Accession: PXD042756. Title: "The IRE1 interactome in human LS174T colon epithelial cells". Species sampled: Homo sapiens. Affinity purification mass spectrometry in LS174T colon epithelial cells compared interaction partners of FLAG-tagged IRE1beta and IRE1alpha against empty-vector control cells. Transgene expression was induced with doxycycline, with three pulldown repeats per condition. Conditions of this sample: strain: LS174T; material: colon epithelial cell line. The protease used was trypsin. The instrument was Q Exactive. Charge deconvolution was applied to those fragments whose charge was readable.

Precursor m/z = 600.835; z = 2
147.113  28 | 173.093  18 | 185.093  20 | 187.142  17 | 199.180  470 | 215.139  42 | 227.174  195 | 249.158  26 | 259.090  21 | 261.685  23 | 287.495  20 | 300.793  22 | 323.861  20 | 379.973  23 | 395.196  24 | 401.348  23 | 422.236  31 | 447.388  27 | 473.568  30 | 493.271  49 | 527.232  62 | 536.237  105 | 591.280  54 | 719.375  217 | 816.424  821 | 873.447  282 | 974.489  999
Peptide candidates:
* IITGPPEAQFK (99%)
Mods: none | Formula: C56H89N13O16 | Calculated mass: 1199.6550 Da | Explained intensity: 86% | Neutral mass: 1199.655 Da | Peptide ends: one end was not made by the enzyme
Marked peaks: y1 (147.113); int(IT-28) (187.142); a2 (199.180); int(IT) (215.139); b2 (227.174); y3 (422.236); y4 (493.271); y6 (719.375); y7 (816.424); y8 (873.447); y9 (974.489)